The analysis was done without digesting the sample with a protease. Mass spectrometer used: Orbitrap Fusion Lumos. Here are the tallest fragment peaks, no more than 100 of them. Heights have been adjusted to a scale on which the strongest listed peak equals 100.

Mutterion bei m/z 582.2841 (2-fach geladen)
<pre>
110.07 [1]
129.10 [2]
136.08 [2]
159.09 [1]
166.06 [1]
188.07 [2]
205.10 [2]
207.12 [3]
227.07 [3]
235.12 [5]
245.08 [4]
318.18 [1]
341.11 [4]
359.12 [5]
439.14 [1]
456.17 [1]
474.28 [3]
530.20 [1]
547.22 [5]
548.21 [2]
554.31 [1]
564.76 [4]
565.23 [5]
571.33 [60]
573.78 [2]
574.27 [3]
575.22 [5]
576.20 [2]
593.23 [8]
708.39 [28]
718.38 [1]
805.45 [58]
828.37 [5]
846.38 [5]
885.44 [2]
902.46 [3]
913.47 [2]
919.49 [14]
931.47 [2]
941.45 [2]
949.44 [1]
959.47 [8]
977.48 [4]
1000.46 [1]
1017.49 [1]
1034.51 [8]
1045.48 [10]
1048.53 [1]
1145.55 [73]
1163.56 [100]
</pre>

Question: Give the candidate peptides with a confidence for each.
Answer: EDNPHPRLW, 0.99

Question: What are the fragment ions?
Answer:
* 110.07 = immonium H
* 159.09 = immonium W
* 205.10 = y1
* 207.12 = int(PH-CO)
* 227.07 = b2-H2O
* 235.12 = int(PH)
* 245.08 = b2
* 318.18 = y2
* 341.11 = b3-H2O
* 359.12 = b3
* 439.14 = b4-NH3
* 456.17 = b4
* 474.28 = y3
* 554.31 = y4-NH3
* 571.33 = y4
* 575.22 = b5-H2O
* 576.20 = b5-NH3
* 593.23 = b5
* 708.39 = y5
* 805.45 = y6
* 828.37 = b7-H2O
* 846.38 = b7
* 902.46 = y7-NH3
* 919.49 = y7
* 931.47 = a8
* 941.45 = b8-H2O
* 959.47 = b8
* 1017.49 = y8-NH3
* 1034.51 = y8
* 1163.56 = p

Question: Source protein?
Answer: WD repeat-containing protein 35 (WDR35, Q9P2L0), residues 691 to 699.